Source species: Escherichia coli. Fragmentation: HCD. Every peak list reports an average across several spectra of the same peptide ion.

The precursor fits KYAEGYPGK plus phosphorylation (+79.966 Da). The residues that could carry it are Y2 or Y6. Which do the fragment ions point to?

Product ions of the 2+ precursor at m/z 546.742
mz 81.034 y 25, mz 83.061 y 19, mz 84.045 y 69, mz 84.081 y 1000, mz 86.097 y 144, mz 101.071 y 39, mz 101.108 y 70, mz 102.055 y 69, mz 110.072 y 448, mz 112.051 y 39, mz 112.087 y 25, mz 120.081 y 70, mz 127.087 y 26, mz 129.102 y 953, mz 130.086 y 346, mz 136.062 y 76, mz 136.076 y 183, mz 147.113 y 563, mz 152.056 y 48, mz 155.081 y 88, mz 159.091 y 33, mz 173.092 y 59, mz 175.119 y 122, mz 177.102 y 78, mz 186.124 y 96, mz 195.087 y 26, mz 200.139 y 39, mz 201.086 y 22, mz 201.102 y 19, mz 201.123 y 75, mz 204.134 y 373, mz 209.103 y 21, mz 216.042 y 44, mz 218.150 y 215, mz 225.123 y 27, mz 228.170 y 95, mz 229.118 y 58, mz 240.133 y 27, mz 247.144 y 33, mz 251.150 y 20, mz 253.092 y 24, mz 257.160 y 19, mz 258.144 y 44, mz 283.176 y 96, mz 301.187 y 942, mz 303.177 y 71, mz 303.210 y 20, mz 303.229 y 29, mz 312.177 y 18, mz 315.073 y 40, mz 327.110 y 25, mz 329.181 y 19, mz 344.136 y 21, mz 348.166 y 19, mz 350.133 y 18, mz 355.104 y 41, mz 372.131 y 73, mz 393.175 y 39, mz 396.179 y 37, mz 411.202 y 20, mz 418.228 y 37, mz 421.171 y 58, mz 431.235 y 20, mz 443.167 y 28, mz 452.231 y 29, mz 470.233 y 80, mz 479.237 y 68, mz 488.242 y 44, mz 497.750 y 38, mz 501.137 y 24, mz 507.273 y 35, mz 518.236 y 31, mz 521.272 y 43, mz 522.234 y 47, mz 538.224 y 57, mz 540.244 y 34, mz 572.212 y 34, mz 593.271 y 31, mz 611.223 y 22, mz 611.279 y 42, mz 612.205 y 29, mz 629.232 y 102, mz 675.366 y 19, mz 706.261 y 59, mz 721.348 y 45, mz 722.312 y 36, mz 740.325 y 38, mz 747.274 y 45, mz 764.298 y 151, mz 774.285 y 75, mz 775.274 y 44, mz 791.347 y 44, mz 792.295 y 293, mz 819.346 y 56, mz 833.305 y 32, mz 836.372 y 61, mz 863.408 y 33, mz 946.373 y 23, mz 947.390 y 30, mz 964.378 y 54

What is seen for b2+ at 372.131, b5+ at 629.232 and y7+ at 721.348 fits Y2 and does not fit Y6. The position is Y2, as in KY(ph)AEGYPGK.

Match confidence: firm
Assigned peaks: {"84.08": "imm K-NH3", "129.10": "y1-H2O+", "301.19": "y3+", "147.11": "y1+", "204.13": "y2+", "130.09": "y1-NH3+", "792.30": "b6+", "136.08": "imm Y", "764.30": "a6+", "629.23": "b5+", "283.18": "y3-H2O+", "186.12": "y2-H2O+", "774.29": "b6-H2O+", "372.13": "b2+", "101.11": "a1+", "102.06": "imm E", "84.05": "imm E-H2O", "421.17": "int AEGY", "538.22": "precursor-NH3++", "964.38": "y8+", "721.35": "y7+", "216.04": "imm Y(ph)", "775.27": "b6-NH3+", "521.27": "y5+", "355.10": "b2-NH3+", "497.75": "precursor-H3PO4++", "572.21": "b4+", "612.21": "b5-NH3+", "443.17": "b3+", "501.14": "int Y(ph)AEG", "946.37": "b8+", "611.22": "b5-H2O+", "344.14": "a2+", "350.13": "int EGY"}